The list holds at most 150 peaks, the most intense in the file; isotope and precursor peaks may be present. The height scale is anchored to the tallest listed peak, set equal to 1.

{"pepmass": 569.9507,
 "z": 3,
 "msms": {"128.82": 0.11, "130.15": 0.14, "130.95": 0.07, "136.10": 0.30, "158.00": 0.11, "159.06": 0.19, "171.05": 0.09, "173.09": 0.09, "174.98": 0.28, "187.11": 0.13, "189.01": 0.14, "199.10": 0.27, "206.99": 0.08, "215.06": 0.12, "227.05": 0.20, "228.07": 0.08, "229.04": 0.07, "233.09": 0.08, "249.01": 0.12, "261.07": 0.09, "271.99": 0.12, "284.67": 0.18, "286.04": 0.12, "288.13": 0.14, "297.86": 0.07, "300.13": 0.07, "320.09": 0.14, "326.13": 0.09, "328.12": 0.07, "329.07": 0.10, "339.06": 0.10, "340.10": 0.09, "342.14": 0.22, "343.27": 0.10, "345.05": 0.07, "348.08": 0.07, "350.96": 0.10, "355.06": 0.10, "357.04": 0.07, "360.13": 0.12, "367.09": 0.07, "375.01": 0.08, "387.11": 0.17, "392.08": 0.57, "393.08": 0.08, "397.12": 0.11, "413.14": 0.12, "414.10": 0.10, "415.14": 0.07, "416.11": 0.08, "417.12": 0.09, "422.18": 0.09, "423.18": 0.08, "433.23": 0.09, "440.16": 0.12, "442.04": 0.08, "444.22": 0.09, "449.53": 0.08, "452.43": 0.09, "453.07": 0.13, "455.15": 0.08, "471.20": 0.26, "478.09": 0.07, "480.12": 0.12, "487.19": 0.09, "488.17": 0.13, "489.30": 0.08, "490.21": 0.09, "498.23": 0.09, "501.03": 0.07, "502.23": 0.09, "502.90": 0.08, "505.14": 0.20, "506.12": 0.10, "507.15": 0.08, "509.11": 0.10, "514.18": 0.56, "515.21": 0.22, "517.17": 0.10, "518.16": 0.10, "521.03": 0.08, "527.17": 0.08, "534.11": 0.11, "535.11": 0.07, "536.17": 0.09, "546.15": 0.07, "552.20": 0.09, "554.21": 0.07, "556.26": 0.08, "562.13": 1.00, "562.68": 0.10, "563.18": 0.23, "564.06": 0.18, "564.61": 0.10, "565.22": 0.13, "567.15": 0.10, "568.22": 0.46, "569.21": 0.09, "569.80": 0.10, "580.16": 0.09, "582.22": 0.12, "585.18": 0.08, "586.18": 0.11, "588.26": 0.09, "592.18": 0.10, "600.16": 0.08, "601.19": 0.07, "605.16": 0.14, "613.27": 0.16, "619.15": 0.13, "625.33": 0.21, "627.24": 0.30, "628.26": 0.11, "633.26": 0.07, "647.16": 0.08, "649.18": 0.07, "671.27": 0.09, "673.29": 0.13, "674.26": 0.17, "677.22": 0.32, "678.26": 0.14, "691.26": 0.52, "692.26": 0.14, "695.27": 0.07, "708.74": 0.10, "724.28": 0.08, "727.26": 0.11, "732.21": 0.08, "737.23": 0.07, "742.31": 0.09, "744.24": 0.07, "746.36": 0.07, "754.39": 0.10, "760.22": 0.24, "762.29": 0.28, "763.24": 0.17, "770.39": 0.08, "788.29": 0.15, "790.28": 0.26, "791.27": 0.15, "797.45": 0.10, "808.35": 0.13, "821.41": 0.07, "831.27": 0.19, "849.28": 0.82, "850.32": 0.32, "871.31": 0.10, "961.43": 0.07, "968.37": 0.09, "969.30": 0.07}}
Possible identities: {"LLDVGDFVSAEGIGC[+57.0215]R": 0.99}
Molecular formula: C73H118N20O25S
Monoisotopic mass: 1706.8298 Da
Intensity explained: 30%
Bonds covered: 12 of 15
Protein match: Lysine--tRNA ligase (lysS, Q112I8)
Peak assignments: 158.00 y_1-NH3 | 174.98 y_1 | 199.10 a_2 | 227.05 b_2 | 342.14 b_3 | 375.01 y_3-NH3 | 392.08 y_3 | 393.08 y_3 isotope | 487.19 y_4-H2O | 488.17 y_4-NH3 | 498.23 b_5 | 505.14 y_4 | 562.13 y_5 | 585.18 a_6 | 613.27 b_6 | 691.26 y_6 | 692.26 y_6 isotope | 742.31 b_7-H2O | 744.24 y_7-H2O | 760.22 b_7 | 762.29 y_7 | 763.24 y_7 isotope | 849.28 y_8 | 850.32 y_8 isotope

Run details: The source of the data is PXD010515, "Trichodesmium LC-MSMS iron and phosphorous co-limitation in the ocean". Organism of origin: Trichodesmium erythraeum IMS101. Sample conditions: strain: IMS101. Digestion enzyme: trypsin. Which instrument? Orbitrap Fusion. Expect fragment mass errors of up to 0.5 m/z.